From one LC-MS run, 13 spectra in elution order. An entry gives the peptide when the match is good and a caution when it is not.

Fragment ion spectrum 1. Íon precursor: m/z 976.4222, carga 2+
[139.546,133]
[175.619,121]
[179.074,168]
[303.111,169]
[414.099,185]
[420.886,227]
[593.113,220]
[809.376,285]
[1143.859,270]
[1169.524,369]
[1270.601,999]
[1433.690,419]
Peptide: AAC[Carbamidomethyl]TDYTTSTAC[Carbamidomethyl]ATSTAAK, uncertain
Ion assignments: b3 = 303.111; y8 = 809.376; y12 = 1169.524; y13 = 1270.601

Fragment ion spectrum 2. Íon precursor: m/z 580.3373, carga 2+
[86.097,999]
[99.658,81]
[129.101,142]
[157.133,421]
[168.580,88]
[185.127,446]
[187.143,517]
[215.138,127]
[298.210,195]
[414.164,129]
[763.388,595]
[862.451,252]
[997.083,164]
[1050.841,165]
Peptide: IAIVTGSSAGVGK, probable
Modifications: none
Share of listed intensity explained: 71%
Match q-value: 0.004
Residues the ladder does not order: I1-A2, T5-K13
Ion assignments: immonium L/I = 86.097; y1-H2O = 129.101; a2 = 157.133; b2 = 185.127; b3 = 298.210; y9 = 763.388; y10 = 862.451

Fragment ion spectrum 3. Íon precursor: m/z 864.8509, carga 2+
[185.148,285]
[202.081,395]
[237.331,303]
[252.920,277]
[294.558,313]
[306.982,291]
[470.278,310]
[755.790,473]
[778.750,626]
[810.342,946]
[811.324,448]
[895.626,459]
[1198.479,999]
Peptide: NSSNQDC[Carbamidomethyl]IWDTTC[Carbamidomethyl]K, uncertain
Ion assignments: b2 = 202.081; y12-NH3(2+) = 755.790; y6 = 810.342; y9 = 1198.479

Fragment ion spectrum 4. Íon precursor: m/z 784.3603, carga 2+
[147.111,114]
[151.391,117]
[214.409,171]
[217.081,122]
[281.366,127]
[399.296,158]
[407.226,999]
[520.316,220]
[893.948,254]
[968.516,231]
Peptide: [Acetyl]-SSEEETQQSLPYK, favoured
Ion assignments: y1 = 147.111; b2 = 217.081; y3 = 407.226; y4 = 520.316

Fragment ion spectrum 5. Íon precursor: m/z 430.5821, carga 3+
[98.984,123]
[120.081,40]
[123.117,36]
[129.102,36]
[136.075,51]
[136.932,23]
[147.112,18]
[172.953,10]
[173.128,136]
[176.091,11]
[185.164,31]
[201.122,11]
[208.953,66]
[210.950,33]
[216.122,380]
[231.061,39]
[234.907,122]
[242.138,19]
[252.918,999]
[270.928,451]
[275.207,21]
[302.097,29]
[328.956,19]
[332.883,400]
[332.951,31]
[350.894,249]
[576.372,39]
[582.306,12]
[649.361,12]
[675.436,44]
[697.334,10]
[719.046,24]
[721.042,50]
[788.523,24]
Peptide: SIDDALVSTIKK, probable
Modifications: none
Share of listed intensity explained: 9%
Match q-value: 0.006
Residues the ladder does not order: S1-I2, D3-A5, S8-I10
Ion assignments: y1-H2O = 129.102; y1 = 147.112; a2 = 173.128; b2 = 201.122; y2 = 275.207; y5 = 576.372; y6 = 675.436; y7 = 788.523

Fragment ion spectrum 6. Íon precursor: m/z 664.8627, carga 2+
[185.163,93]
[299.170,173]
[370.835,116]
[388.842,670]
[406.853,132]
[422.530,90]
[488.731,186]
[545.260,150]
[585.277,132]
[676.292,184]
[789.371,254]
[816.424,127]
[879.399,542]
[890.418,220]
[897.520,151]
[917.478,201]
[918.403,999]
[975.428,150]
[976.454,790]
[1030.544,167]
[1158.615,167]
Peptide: none found

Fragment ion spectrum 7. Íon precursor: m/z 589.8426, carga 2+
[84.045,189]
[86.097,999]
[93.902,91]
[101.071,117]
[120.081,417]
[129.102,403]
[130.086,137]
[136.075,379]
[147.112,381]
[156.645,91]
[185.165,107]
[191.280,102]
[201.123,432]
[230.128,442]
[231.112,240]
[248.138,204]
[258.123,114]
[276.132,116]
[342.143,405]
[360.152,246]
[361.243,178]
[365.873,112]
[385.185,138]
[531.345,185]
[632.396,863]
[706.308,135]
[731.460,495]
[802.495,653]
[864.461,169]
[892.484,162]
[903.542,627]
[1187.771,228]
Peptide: QFTAVTGLTLK, secure
Modifications: none
Share of listed intensity explained: 71%
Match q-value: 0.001
Residues the ladder does not order: Q1-F2, G7-L8, T9-L10
Ion assignments: immonium Q-NH3 = 84.045; immonium L/I = 86.097; a1 = 101.071; immonium F = 120.081; y1-H2O = 129.102; y1-NH3 = 130.086; y1 = 147.112; int VT = 201.123; a2 = 248.138; b2-H2O = 258.123; b2 = 276.132; b3-NH3 = 360.152; y3 = 361.243; y5 = 531.345; y6 = 632.396; y7 = 731.460; y8 = 802.495; y9 = 903.542

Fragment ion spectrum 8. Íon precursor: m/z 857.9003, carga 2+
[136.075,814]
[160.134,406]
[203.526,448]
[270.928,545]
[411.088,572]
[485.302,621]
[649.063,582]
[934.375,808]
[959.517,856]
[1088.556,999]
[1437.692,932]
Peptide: YNDSFEGLNLQEASK, uncertain
Ion assignments: immonium Y = 136.075; y9 = 959.517; y10 = 1088.556; y13 = 1437.692

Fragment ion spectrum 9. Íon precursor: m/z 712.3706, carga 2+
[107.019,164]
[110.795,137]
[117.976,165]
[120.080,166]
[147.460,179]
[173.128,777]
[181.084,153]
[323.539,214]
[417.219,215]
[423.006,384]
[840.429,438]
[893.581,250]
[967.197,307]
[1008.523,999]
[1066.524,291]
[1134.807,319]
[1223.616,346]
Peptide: SIGTGPAFYLGANR, probable
Modifications: none
Share of listed intensity explained: 53%
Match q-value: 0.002
Residues the ladder does not order: S1-I2, G3-G5, P6-A7, F8-L10, G11-R14
Ion assignments: immonium F = 120.080; a2 = 173.128; y4 = 417.219; y7 = 840.429; y9 = 1008.523; y12 = 1223.616

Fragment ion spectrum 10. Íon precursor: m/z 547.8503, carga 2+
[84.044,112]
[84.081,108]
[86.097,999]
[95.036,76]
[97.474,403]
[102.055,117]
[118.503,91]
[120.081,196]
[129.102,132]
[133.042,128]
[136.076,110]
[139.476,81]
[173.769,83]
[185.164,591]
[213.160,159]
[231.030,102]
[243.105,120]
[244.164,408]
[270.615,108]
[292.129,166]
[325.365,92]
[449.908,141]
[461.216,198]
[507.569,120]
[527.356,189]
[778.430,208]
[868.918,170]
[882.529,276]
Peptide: VLNQLGLLPK, probable
Modifications: none
Share of listed intensity explained: 52%
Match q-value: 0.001
Residues the ladder does not order: V1-L2, N3-L5, G6-L8, P9-K10
Ion assignments: immonium Q-NH3 = 84.044; immonium K-NH3 = 84.081; immonium L/I = 86.097; y1-H2O = 129.102; a2 = 185.164; b2 = 213.160; y2 = 244.164; y5 = 527.356; y8 = 882.529

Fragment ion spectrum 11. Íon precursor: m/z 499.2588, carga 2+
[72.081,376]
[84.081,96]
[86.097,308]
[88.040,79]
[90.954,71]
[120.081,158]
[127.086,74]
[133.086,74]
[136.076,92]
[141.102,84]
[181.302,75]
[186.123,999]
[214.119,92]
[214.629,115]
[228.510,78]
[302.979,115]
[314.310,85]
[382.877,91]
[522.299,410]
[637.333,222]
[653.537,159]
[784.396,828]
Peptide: NVFDALYR, probable
Modifications: none
Share of listed intensity explained: 76%
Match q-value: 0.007
Residues the ladder does not order: N1-V2, A5-R8
Ion assignments: immonium V = 72.081; immonium L/I = 86.097; immonium D = 88.040; immonium F = 120.081; immonium Y = 136.076; a2 = 186.123; b2 = 214.119; y4 = 522.299; y5 = 637.333; y6 = 784.396

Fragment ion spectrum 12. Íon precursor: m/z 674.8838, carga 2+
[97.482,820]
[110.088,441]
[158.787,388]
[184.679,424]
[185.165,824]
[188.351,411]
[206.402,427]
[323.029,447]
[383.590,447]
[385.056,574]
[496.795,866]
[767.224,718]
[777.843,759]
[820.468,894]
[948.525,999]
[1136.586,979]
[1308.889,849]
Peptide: VLSTQSALNFIR, probable
Modifications: none
Share of listed intensity explained: 33%
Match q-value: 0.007
Residues the ladder does not order: V1-L2, S3-T4, S6-R12
Ion assignments: a2 = 185.165; y7 = 820.468; y8 = 948.525; y10 = 1136.586

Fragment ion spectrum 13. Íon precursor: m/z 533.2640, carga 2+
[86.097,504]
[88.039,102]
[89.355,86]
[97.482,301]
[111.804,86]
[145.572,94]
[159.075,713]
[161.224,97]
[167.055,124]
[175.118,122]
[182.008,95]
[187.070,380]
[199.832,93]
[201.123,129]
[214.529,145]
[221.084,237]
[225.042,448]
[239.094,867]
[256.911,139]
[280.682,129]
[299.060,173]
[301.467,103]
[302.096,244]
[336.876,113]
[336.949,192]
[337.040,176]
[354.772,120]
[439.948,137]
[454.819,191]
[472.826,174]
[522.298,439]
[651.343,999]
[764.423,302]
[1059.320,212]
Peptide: DADLESFIR, probable
Modifications: none
Share of listed intensity explained: 45%
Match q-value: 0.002
Residues the ladder does not order: D1-A2, S6-I8
Ion assignments: immonium L/I = 86.097; a1 = 88.039; a2 = 159.075; y1 = 175.118; b2 = 187.070; b3 = 302.096; y4 = 522.298; y5 = 651.343; y6 = 764.423

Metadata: The sample was prepared from Paramecium tetraurelia. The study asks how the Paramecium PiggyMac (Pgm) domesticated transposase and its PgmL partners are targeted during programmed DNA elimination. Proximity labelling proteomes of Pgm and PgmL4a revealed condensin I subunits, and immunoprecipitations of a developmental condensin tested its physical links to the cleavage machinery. The digest was prepared with trypsin. For these measurements the instrument was timsTOF Pro 2.